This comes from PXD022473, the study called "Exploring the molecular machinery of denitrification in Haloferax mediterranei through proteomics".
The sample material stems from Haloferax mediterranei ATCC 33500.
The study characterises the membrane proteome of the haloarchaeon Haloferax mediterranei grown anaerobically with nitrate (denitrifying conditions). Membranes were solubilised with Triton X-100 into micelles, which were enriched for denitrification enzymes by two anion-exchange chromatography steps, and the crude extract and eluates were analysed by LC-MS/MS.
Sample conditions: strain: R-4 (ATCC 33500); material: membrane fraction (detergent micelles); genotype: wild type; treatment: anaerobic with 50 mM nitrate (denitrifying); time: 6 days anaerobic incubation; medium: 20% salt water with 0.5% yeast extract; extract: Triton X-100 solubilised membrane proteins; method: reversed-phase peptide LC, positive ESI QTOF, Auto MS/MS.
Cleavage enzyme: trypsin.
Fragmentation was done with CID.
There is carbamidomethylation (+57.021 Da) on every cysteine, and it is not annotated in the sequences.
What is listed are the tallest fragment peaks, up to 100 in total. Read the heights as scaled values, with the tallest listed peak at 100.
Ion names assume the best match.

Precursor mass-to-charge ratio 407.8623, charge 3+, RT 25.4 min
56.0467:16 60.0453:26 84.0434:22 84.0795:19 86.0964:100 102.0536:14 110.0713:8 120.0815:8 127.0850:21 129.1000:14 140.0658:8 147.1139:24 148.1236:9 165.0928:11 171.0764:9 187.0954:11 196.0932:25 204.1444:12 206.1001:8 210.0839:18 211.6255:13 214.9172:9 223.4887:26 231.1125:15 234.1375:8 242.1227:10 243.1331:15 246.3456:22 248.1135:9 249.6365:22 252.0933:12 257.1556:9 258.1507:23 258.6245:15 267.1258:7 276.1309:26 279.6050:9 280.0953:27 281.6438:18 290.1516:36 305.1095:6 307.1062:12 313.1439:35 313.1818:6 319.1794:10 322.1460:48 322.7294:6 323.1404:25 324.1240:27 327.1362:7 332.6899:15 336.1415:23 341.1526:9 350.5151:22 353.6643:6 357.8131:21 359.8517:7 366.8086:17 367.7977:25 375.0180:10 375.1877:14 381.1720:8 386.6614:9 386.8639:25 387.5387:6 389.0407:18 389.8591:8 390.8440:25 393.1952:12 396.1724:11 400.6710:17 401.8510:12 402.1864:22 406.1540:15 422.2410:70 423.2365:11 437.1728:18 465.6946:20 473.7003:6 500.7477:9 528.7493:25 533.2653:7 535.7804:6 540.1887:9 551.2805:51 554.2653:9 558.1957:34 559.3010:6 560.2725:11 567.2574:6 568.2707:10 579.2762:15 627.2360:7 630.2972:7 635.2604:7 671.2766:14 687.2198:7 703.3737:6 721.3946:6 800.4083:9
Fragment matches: 60.05 a1; 86.10 Imm-L/I; 110.07 Imm-H; 120.08 Imm-F; 147.11 y1; 171.08 b2-64; 211.63 y3^2; 258.15 y2-17; 279.61 b5^2; 327.14 b6-18^2; 332.69 y5^2; 336.14 b6^2; 400.67 b7^2; 401.85 precursor-18^3; 402.19 precursor-17^3; 422.24 y3; 465.69 b8-17^2; 533.27 y4-18; 540.19 b5-18; 551.28 y4; 558.20 b5; 671.28 b6; 703.37 y6-18; 721.39 y6
Match: SM(ox)HQ(deam)GIEFQK
Match confidence: possible
Could also be: SM(ox)HQGIEFQK via the M+1 peak, unlikely
Deamidation and a 13C precursor both add about 1 Da.